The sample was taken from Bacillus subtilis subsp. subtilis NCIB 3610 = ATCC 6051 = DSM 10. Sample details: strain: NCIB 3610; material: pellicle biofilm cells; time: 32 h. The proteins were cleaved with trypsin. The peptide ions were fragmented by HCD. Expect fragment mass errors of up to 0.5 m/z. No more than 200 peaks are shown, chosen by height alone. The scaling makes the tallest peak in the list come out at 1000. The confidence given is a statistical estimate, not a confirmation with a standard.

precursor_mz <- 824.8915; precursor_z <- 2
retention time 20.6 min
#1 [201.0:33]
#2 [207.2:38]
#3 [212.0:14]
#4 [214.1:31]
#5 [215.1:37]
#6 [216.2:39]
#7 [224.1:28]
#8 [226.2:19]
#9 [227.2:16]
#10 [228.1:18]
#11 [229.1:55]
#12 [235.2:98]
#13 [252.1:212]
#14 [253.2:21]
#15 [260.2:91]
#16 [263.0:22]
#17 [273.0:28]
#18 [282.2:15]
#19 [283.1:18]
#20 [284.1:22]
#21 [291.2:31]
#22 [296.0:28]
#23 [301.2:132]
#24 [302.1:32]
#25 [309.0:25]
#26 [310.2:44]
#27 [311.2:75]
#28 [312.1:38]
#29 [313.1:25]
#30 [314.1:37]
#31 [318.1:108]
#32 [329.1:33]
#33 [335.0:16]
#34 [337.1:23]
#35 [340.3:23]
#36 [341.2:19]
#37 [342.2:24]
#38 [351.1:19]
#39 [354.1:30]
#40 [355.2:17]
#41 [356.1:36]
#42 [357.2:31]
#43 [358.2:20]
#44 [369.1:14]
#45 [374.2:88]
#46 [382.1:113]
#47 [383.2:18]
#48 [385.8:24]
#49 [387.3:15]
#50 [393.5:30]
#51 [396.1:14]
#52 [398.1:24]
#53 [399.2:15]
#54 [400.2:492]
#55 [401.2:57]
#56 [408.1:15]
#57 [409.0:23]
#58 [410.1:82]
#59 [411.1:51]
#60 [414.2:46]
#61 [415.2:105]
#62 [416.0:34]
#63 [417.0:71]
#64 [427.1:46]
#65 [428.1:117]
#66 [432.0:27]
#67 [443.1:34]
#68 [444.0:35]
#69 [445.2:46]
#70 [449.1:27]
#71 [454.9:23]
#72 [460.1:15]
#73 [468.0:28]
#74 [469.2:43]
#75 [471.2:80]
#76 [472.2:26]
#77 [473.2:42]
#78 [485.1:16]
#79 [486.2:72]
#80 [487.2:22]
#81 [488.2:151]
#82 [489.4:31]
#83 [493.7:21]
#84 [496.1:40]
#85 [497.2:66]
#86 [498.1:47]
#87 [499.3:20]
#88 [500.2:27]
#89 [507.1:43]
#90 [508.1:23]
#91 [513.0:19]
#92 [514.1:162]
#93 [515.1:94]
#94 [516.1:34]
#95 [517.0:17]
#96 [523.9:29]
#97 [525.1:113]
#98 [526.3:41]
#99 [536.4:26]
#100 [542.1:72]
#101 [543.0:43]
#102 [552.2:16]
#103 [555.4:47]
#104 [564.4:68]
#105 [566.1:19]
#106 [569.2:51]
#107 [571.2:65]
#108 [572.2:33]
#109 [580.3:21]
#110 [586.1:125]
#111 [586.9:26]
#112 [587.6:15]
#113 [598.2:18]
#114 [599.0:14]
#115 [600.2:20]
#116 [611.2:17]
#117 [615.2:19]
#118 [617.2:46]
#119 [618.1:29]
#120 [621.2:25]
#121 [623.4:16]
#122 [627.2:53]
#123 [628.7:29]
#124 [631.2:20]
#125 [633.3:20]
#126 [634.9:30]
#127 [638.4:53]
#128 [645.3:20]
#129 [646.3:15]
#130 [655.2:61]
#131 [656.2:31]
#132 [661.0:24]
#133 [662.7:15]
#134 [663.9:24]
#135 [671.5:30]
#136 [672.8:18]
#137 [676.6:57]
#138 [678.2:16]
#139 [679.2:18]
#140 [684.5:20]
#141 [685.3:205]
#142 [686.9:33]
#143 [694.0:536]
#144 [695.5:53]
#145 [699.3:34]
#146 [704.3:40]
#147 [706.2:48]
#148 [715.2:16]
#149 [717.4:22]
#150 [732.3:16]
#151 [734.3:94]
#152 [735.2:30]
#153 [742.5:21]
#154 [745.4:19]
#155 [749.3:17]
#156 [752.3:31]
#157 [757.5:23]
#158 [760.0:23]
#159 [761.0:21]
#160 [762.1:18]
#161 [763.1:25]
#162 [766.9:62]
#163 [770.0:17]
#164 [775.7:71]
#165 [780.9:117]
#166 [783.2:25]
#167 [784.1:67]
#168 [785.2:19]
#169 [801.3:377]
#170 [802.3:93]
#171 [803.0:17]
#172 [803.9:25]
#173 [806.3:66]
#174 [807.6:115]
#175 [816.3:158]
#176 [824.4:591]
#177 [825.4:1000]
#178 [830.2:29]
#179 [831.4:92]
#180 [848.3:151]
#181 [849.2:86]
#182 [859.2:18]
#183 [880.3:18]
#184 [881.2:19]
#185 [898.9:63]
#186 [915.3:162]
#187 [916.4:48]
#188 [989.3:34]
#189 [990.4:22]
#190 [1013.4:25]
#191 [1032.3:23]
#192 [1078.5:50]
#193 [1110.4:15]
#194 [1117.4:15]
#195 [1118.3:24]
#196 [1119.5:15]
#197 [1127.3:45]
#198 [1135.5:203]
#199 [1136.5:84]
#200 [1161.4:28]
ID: VYHNGYNPSENNIK
Estimated confidence: 0.99
Elemental formula: C72H105N21O24; Calculated monoisotopic mass: 1647.7641 Da; Precursor mass error: +2.6 ppm; Matched intensity: 32%; Backbone bonds with an ion: 11 of 13; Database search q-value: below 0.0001; Protein: SPbeta prophage-derived glycosyltransferase SunS (sunS, O31986); Residues: 217-230; Protein's organism: Bacillus subtilis; Measured neutral mass: 1647.768 Da
What each peak is:
- 260.2: y2
- 374.2: y3
- 488.2: y4
- 617.2: y5
- 704.3: y6
- 801.3: y7
- 915.3: y8
- 1078.5: y9
- 1135.5: y10
- 694.0: y12(2+)
- 263.0: b2
- 400.2: b3
- 514.1: b4
- 571.2: b5
- 734.3: b6
- 848.3: b7
- 1161.4: b10
- 471.2: y4-17
- 1117.4: y10-18
- 382.1: b3-18
- 497.2: b4-17
- 830.2: b7-18
- 235.2: a2
- 486.2: a4
- 706.2: a6
- 383.2: b3-18 13C
- 472.2: y4-17 13C
- 489.4: y4 13C
- 572.2: b5 13C
- 735.2: b6 13C
- 802.3: y7 13C
- 849.2: b7 13C
- 916.4: y8 13C
- 1136.5: y10 13C